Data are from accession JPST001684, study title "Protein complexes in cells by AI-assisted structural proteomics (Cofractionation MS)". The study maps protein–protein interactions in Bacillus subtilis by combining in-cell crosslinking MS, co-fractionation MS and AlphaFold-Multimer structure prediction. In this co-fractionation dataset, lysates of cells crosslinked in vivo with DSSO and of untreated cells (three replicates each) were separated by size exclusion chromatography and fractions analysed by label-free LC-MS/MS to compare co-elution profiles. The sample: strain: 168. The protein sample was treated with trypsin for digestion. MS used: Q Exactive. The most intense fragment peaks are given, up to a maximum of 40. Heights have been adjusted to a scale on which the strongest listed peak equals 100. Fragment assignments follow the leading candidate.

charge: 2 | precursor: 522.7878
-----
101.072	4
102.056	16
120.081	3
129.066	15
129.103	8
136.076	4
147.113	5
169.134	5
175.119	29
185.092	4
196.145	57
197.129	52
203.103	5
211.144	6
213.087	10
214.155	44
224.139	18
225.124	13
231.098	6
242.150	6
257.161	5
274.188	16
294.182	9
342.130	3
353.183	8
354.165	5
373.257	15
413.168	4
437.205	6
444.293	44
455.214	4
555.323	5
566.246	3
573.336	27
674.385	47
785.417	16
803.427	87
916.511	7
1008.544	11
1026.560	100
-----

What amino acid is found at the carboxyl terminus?
Arginine, R.

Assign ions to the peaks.
a1 (101.07); immonium E (102.06); y1 (175.12); internal ET-CO (203.10); internal ET-H2O (213.09); a2 (214.16); b2-H2O (224.14); b2-NH3 (225.12); internal ET (231.10); b2 (242.15); y2-NH3 (257.16); y2 (274.19); b3-H2O (353.18); b3-NH3 (354.17); y3 (373.26); y4 (444.29); b4-NH3 (455.21); y5-H2O (555.32); y5 (573.34); y6 (674.39); y7-H2O (785.42); y7 (803.43); y8 (916.51)

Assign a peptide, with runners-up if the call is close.
QIETEAVVR (99%)

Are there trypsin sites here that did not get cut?
Count: 0.